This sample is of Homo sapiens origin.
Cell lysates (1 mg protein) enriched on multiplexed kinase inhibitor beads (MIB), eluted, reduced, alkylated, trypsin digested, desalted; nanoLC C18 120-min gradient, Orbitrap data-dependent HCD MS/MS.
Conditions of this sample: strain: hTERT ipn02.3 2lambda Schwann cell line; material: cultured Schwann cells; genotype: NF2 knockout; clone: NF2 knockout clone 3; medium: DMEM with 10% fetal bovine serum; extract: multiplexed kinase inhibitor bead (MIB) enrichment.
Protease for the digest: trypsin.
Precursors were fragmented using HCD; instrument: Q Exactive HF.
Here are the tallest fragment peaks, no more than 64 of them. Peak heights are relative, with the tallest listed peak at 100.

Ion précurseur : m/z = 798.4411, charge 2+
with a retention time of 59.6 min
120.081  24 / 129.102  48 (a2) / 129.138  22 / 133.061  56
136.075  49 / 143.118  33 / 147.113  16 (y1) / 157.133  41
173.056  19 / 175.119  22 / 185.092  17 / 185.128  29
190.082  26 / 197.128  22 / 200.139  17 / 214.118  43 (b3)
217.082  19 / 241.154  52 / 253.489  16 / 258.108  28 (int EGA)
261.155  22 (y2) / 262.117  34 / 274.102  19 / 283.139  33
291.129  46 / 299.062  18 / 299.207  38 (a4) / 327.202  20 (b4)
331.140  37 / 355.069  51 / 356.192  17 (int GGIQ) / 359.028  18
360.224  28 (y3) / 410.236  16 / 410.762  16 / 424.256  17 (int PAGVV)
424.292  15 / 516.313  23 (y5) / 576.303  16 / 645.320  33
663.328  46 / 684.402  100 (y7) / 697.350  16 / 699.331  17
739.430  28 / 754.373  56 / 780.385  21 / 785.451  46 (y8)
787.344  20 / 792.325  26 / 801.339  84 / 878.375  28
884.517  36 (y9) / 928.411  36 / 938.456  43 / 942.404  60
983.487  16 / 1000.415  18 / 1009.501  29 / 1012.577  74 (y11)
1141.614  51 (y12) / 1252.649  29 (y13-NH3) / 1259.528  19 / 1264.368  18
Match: VGGIQEGAVTPAGVVNK
Estimated confidence: high
Mass error: -0.1 ppm; Explained intensity: 31%; Bond coverage: 11 of 16; Source protein: 7-dehydrocholesterol reductase (DHCR7, Q9UBM7); Residues whose order the peaks leave open: V1-G3, G7-A8, P11-A12, G13-V14